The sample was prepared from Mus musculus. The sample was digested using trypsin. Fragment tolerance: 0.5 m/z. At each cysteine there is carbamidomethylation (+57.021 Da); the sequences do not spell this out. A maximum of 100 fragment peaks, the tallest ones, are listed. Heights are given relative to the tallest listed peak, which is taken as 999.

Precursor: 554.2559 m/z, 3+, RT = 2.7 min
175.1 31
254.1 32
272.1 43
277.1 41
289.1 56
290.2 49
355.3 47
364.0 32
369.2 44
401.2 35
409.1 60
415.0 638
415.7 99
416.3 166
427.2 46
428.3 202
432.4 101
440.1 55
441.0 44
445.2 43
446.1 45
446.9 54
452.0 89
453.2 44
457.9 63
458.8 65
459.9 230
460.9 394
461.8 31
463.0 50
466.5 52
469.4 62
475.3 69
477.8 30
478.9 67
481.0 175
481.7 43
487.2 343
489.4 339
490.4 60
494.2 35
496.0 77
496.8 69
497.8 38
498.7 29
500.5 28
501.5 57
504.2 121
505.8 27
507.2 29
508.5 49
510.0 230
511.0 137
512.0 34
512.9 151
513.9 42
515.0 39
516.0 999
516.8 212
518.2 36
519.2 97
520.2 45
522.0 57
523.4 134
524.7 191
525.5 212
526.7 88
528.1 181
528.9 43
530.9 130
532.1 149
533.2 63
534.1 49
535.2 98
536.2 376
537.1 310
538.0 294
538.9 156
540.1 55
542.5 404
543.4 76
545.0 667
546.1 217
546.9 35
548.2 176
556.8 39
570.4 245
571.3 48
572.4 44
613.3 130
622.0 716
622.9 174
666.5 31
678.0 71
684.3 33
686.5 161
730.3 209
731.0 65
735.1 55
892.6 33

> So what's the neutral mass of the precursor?
1659.746 Da, calculated as (m/z − 1.00728) × 3.

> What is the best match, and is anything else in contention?
DSSEHGAGGHRPGGPSR (confidence 99%)

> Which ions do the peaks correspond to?
* 415.0 = y13^3
* 416.3 = y4
* 432.4 = y8^2
* 460.9 = y9^2
* 487.2 = y15^3
* 489.4 = y10^2
* 516.0 = y16^3 or y11-H2O^2
* 524.7 = y11^2
* 570.4 = y6
* 571.3 = y6 M+1
* 613.3 = b6
* 622.0 = y13^2
* 684.3 = b7
* 686.5 = y14^2
* 730.3 = y15^2